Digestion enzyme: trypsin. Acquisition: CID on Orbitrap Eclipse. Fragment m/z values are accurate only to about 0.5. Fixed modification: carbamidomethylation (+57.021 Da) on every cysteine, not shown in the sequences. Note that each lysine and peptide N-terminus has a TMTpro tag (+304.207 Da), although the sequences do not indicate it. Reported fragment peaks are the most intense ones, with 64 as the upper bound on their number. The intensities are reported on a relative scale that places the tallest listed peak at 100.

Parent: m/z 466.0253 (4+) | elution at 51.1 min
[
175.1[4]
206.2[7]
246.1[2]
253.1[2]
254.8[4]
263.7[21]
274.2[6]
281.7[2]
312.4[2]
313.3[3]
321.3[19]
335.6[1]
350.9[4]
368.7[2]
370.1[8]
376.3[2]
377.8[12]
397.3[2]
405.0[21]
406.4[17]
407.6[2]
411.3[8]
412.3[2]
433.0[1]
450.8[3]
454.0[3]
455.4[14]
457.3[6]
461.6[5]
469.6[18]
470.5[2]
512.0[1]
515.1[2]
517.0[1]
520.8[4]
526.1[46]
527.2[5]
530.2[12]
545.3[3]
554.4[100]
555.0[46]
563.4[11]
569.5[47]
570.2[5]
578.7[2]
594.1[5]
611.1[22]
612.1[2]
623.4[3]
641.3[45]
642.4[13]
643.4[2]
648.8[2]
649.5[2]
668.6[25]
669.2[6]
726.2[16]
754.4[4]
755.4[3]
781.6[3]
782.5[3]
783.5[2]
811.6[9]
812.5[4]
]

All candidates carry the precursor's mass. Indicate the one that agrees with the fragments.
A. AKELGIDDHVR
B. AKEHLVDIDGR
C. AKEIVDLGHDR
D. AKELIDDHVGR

Select A (AKELGIDDHVR).

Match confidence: very strong
What each peak is:
- 175.1: y1
- 206.2: y3++
- 263.7: y4++
- 274.2: y2
- 321.3: y5++
- 376.3: b1
- 377.8: y6++
- 405.0: b2++
- 406.4: y7++
- 411.3: y3
- 412.3: y3 13C
- 469.6: b3++
- 526.1: b4++ or y4
- 530.2: b9+++
- 554.4: b5++
- 563.4: b10+++
- 611.1: b6++
- 641.3: y5
- 642.4: y5 13C
- 668.6: b7++
- 726.2: b8++
- 754.4: y6
- 755.4: y6 13C
- 811.6: y7
- 812.5: y7 13C